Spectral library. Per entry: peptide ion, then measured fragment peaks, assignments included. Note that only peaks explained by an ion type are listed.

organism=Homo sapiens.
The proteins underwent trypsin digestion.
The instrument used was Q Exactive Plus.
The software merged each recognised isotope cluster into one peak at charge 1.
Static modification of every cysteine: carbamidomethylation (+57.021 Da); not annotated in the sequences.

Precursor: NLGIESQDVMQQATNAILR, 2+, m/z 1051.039
171.112 67 int. LG
175.118 264 y1
200.138 211 a2
228.133 522 b2
285.154 758 b3
288.201 333 y2
300.154 65 int. GIE
370.243 116 a4
398.238 243 b4
401.285 220 y3
472.322 163 y4
510.254 80 b5-NH3
527.280 174 b5
586.367 187 y5
687.412 359 y6
758.449 430 y7
857.396 145 b8
886.507 492 y8
939.438 114 b9-NH3
956.463 157 b9
997.540 79 y9-NH3
1014.565 566 y9
1087.501 66 b10
1128.578 75 y10-NH3
1145.604 999 y10
1215.565 59 b11
1244.673 339 y11
1343.630 72 b12
1359.699 502 y12
1487.755 279 y13
1574.786 735 y14
1686.812 74 y15-NH3
1703.831 633 y15
1855.929 127 y17-H2O
1873.928 156 y17
1987.021 66 y18
2101.059 461 prec
Match confidence: 99%

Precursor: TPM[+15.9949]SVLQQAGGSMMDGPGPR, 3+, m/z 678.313
101.071 217 immonium Q
104.053 191 immonium M
483.267 568 y5
532.244 240 b5
598.292 321 y6
645.325 406 b6
729.331 531 y7
773.384 490 b7
860.372 299 y8
901.443 335 b8
947.407 114 y9
972.485 273 b9
1061.450 999 y11
1132.475 217 y12
Match confidence: 99%

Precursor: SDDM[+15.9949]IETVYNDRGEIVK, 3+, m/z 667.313
129.102 145 y1-H2O
130.086 61 y1-NH3
147.112 90 y1
175.071 71 a2
203.066 138 b2
318.092 143 b3
465.129 136 b4
1093.558 82 y9
1192.630 61 y10
1293.679 333 y11
1404.703 90 y12-H2O
1422.718 999 y12
1535.802 587 y13
1733.861 127 y15-CH4SO
1797.860 284 y15
Match confidence: 99%